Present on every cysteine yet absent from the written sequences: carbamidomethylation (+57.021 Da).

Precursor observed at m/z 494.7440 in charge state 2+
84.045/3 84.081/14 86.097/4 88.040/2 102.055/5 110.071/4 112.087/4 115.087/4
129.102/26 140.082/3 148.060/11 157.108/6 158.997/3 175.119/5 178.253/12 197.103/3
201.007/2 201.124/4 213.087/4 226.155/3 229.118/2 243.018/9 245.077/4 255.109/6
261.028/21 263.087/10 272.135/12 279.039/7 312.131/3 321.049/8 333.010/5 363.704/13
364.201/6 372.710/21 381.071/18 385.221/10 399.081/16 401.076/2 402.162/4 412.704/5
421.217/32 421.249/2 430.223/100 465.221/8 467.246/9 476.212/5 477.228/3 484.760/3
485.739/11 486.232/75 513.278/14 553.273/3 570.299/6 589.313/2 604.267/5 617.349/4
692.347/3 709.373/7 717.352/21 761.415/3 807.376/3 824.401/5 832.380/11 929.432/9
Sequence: RDLQGRDE (firm)
Calculated monoisotopic mass: 987.4734 Da | Precursor error: +0.1 ppm | Matched intensity: 45% | Backbone bonds with an ion: 7 of 7 | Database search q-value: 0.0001 | Order not shown by the fragments: none
Identified fragments: 84.045 Imm-E-H2O | 86.097 Imm-L/I | 88.040 Imm-D | 102.055 Imm-E | 112.087 Imm-R-NH3 | 148.060 y(1)+ | 201.124 internal DL-CO | 229.118 internal DL | 245.077 y(2)-H2O+ | 255.109 b(2)-NH3+ | 263.087 y(2)+ | 272.135 b(2)+ | 363.704 b(6)++ | 385.221 b(3)+ | 402.162 y(3)-NH3+ | 412.704 b(7)-NH3++ | 421.217 b(7)++ | 476.212 y(4)+ | 485.739 precursor-H2O++ | 486.232 precursor-NH3++ | 513.278 b(4)+ | 553.273 b(5)-NH3+ | 570.299 b(5)+ | 604.267 y(5)+ | 709.373 b(6)-NH3+ | 717.352 y(6)+ | 824.401 b(7)-NH3+ | 832.380 y(7)+

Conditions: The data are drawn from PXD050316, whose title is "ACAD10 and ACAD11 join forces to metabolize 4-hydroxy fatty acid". Derived from Homo sapiens. The digestion used Glu-C. Fragmentation by HCD; spectra measured on Orbitrap Fusion Lumos.